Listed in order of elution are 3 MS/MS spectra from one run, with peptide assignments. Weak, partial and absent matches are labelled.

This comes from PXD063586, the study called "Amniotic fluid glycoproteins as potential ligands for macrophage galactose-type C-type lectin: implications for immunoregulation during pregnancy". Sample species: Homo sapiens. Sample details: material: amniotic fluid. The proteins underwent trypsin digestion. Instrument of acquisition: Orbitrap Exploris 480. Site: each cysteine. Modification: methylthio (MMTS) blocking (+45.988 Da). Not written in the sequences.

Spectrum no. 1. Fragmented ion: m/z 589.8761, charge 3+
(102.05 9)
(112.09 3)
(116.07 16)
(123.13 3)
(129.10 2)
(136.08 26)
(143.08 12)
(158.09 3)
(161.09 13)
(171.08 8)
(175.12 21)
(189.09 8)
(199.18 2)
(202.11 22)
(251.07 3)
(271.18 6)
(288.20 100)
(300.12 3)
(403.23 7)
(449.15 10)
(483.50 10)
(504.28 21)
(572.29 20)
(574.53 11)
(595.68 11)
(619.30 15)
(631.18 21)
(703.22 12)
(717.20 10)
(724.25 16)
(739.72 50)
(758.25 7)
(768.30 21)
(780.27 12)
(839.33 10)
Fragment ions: nothing assigned
Best candidate: unidentified

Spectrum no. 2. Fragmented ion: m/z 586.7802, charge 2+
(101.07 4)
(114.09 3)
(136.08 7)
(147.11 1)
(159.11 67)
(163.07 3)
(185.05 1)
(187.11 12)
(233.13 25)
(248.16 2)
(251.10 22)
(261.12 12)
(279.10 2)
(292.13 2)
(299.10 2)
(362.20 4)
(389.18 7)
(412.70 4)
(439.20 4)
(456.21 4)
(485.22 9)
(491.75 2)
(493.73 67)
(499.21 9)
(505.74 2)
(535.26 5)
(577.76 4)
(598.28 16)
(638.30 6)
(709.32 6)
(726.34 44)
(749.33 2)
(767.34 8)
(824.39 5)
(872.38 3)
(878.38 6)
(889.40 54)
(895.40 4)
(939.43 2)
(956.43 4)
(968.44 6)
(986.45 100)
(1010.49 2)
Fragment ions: nothing assigned
Best candidate: unidentified

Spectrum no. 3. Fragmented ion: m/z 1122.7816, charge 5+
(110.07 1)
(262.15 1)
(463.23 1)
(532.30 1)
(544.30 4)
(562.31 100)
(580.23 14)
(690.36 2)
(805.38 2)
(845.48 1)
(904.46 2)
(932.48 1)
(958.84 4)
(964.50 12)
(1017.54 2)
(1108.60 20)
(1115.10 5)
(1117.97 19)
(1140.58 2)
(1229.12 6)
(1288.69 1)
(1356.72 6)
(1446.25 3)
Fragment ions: nothing assigned
Best candidate: none found